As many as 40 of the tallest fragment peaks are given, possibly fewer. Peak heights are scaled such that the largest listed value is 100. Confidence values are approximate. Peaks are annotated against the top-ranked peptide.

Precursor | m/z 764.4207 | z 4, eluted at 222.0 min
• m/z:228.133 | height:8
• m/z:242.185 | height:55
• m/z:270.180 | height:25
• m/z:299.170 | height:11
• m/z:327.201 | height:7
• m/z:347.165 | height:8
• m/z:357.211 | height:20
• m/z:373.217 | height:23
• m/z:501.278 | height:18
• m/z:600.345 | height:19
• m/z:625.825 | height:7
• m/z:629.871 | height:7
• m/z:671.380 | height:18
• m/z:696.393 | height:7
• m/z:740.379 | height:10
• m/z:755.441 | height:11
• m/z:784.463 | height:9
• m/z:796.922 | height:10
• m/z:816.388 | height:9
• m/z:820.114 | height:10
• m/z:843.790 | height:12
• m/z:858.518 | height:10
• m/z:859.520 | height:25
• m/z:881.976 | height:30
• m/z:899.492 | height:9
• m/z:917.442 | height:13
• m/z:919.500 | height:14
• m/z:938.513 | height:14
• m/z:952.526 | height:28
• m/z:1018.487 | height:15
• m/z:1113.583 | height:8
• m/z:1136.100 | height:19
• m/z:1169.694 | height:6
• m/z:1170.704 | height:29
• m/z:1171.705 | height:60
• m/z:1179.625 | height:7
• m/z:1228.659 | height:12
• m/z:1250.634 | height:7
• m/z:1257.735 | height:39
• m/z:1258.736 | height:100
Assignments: 881.98 [y16++], 952.53 [y26+++], 373.22 [y3], 1136.10 [b21++], 600.35 [y5], 501.28 [y4], 671.38 [y6], 938.51 [y17++], 919.50 [y25+++], 843.79 [y23+++], 299.17 [b3], 796.92 [y14++], 820.11 [y22+++], 740.38 [y13++], 899.49 [y8], 784.46 [y7], 1113.58 [y10], 625.83 [y11++], 327.20 [int(VNL)], 1250.63 [y11], 696.39 [int(PDKELL)], 1179.63 [b11]
Call: AQVNLAPDKELLGLLTQHDVDIAVQPTR
Confidence in the match: near certain
Chemical formula: C134H224N38O43; Theoretical neutral mass: 3053.6509 Da; Bond coverage: 16 of 27; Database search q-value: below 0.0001; Measured neutral mass: 3053.654 Da; Residues the ladder does not order: A1-Q2, N4-L5, P7-L11, G13-L14, T16-Q17, D19-V20, P26-R28

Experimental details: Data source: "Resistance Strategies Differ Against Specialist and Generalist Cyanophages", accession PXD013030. The sample: organism: Synechococcus; treatment: cyanophage infection. Proteolysis: trypsin. Mass spectrometer: Q Exactive. Fragmentation method: HCD.